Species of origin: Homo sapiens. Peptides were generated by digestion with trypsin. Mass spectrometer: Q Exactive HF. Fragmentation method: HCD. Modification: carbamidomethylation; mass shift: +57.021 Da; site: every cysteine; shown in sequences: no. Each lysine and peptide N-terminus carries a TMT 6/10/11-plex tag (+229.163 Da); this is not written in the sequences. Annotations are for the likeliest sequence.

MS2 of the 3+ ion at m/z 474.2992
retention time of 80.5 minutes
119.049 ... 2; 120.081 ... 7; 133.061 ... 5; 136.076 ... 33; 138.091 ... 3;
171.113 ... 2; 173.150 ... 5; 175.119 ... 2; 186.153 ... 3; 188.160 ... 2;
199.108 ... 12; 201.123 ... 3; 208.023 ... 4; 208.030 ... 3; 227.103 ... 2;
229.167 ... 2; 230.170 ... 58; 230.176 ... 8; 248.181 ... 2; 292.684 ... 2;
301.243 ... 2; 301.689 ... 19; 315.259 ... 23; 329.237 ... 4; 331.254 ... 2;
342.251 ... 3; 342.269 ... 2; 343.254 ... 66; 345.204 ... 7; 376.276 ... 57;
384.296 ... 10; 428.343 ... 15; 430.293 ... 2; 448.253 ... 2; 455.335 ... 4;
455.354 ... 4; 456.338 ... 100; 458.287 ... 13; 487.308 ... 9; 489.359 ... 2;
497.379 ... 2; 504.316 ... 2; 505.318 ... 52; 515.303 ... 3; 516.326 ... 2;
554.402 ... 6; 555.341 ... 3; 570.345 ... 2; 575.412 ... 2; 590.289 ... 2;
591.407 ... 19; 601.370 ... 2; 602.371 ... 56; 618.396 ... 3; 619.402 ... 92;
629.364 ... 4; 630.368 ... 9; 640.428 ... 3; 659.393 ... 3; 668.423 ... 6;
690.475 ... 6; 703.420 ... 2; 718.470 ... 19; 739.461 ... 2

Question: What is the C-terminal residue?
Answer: K = lysine.

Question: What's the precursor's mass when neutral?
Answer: The value is 1419.876 Da, the product of (m/z − 1.00728) and 3.

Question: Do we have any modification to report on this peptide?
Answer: No modification to report.

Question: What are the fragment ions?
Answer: 376.276 is y1 | 505.318 is y2 | 602.371 is y3 | 301.689 is y3++ | 703.420 is y4 | 343.254 is b1 | 456.338 is b2 | 619.402 is b3 | 718.470 is b4 | 487.308 is y2-H2O | 292.684 is y3-H2O++ | 315.259 is a1 | 428.343 is a2 | 591.407 is a3 | 690.475 is a4 | 171.113 is TP-CO internal | 199.108 is TP internal | 201.123 is VT internal | 227.103 is PE internal | 136.076 is Y immonium | 230.170 is cleaved tag

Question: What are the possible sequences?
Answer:
* LIYVTPEK | probable
* LLYVTPEK | unlikely
Mass alone cannot separate the I and L versions.